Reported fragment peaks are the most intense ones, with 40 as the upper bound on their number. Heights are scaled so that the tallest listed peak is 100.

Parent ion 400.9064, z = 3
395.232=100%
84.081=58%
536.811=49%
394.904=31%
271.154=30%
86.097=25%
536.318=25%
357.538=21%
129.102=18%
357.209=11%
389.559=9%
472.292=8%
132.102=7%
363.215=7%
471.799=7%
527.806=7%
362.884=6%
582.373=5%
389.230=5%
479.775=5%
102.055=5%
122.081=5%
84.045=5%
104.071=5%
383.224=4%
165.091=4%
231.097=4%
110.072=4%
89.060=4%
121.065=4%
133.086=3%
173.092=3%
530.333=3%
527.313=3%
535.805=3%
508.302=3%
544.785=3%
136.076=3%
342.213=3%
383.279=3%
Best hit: KEREKERIL (98%)
Elemental formula: C51H93N17O16 | Precursor error: -1.0 ppm | Backbone bonds with an ion: 4 of 8 | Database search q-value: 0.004 | Protein match: Eukaryotic translation initiation factor 3 subunit A (EIF3A, Q14152) | Species: Homo sapiens
Explained peaks:
- imm E-H2O, 84.045
- imm K-NH3, 84.081
- imm L/I, 86.097
- imm E, 102.055
- b2-NH3++, 121.065
- y1, 132.102
- y3-H2O, 383.279
- precursor-H2O+++, 394.904
- precursor-NH3+++, 395.232
- y7++, 472.292
- y8-H2O++, 527.806
- y4, 530.333
- y8++, 536.811

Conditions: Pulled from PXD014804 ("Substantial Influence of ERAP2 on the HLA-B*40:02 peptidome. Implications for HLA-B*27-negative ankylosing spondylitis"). Sample organism: Homo sapiens. Experimental condition: strain: HMy2.C1R transfected with HLA-B*40:02; material: B lymphoblastoid cells; extract: HLA class I-bound peptides (W6/32 immunoaffinity, acid elution). Protease digestion: not performed. The spectra come from Q Exactive, and fragmentation was by HCD.